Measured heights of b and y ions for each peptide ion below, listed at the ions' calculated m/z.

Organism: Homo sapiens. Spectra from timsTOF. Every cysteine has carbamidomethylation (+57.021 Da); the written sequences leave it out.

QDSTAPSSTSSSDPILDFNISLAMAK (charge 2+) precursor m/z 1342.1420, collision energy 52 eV
533.312/999 y5
503.210/960 b5
1335.734/940 y12
687.294/891 b7
420.228/842 y4
1251.497/803 b13
994.539/774 y9
1432.787/705 y13
1049.438/548 b11
620.344/480 y6
349.190/450 y3
847.471/411 y8
733.428/401 y7
1574.718/401 b16
1689.745/362 b17
962.406/333 b10

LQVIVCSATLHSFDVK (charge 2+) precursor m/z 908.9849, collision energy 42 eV
341.218/999 b3
553.371/545 b5
732.367/536 y6
454.302/483 b4
361.208/473 y3
595.309/434 y5
1104.568/415 y10
508.277/400 y4
242.150/381 b2
1575.820/381 y14
1476.752/372 y13
1264.599/333 y11
246.181/275 y2
972.518/270 b9
845.452/256 y7
800.433/241 b7
1017.536/241 y9
1085.602/212 b10
946.499/198 y8
1363.667/179 y12
713.401/145 b6
1222.661/121 b11
1571.789/121 b14

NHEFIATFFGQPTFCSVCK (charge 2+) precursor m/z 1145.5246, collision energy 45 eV
406.212/999 y3
653.275/892 y5
1292.606/770 b11
998.443/762 y8
1107.526/747 b9
381.152/732 b3
800.343/610 y6
712.341/557 b6
813.389/519 b7
641.304/511 b5
1164.547/511 b10
528.220/496 b4
1578.708/473 y13
493.244/450 y4
1649.745/442 y14
307.143/351 y2
252.109/343 b2
960.457/320 b8
1183.523/221 y10

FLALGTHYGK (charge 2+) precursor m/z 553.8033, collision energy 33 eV
775.410/999 y7
504.257/914 y4
332.197/723 b3
846.447/578 y8
740.409/527 b7
605.304/497 y5
367.198/467 y3
662.326/432 y6
261.160/397 b2
959.531/371 y9
903.472/301 b8
960.494/231 b9

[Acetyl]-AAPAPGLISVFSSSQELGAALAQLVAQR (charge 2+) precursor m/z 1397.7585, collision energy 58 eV
969.584/999 y9
353.182/987 b4
1097.643/837 y11
473.283/575 y4
282.145/494 b3
1240.657/488 b13
374.215/424 y3
1467.828/424 y14
919.525/412 b10
1040.621/401 y10
1066.593/401 b11
620.340/372 b7
1554.860/337 y15
898.547/314 y8
714.426/308 y6
785.463/296 y7
733.424/279 b8
586.367/256 y5
820.456/203 b9
1339.769/203 y13
1584.790/186 b16

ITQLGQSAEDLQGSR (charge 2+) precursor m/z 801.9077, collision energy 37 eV
928.473/999 b9
804.385/669 y7
641.362/480 b6
1043.500/480 b10
1147.534/440 y11
728.394/420 b7
962.454/420 y9
1090.512/420 y10
875.422/390 y8
1284.643/390 b12
1260.618/250 y12

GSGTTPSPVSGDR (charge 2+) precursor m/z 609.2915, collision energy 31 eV
814.405/999 y8
915.453/710 y9
404.178/651 b5
501.230/459 b6
871.416/444 b10
303.130/414 b4
630.321/400 y6

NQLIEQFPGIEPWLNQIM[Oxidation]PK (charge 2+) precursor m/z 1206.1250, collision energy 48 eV
632.344/999 y5
746.387/843 y6
1269.647/843 b11
391.201/812 y3
1142.603/759 y9
1685.872/739 y14
873.446/718 b7
1271.645/562 y10
598.320/531 b5
469.277/520 b4
356.193/479 b3
859.471/448 y7
726.378/437 b6
1538.804/219 y13

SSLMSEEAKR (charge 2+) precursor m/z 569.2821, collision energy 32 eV
850.409/999 y7
719.368/371 y6
374.251/204 y3
288.155/180 b3
963.493/148 y8
635.271/135 b6
963.445/116 b9
506.228/110 b5
835.350/107 b8
764.313/99 b7
632.336/80 y5
503.294/70 y4
419.196/65 b4

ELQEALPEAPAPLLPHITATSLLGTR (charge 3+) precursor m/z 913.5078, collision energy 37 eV
1028.083/999 y20++
684.356/694 b6
571.272/477 b5
919.521/161 y9
915.036/158 y18++
979.557/145 y19++
500.235/131 b4
333.188/114 y3
690.404/114 y13++
910.501/108 b17++
910.452/105 b8
1084.625/101 y21++
1184.665/97 y23++
830.991/96 y16++
371.193/84 b3
795.472/84 y15++
879.517/79 y17++
633.862/77 y12++
1147.126/72 b22++
646.388/66 y6
1120.144/66 y22++
781.409/57 b7
818.473/54 y8
1032.605/51 y10
1266.716/50 y12
1248.695/48 y24++
981.489/42 b9
1047.068/30 b20++
1078.542/28 b10
1379.801/26 y13

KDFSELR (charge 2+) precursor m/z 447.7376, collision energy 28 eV
766.373/999 y6
288.203/612 y2
651.346/569 y5
504.278/508 y4
417.246/390 y3
478.230/272 b4
607.272/208 b5
391.198/179 b3
720.356/125 b6

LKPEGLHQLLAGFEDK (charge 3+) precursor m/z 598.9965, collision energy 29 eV
777.402/999 y14++
508.798/279 b9++
579.301/250 y10++
388.227/202 b7++
452.256/144 b8++
391.182/127 y3
600.859/127 b11++
779.393/127 y7
666.309/106 y6
262.140/105 y2
664.354/101 y12++
595.272/95 y5
1020.536/89 y9
242.186/82 b2
892.477/72 y8
1016.589/72 b9
1327.700/69 y12
775.446/67 b7
638.387/53 b6
1157.595/45 y10
339.239/41 b3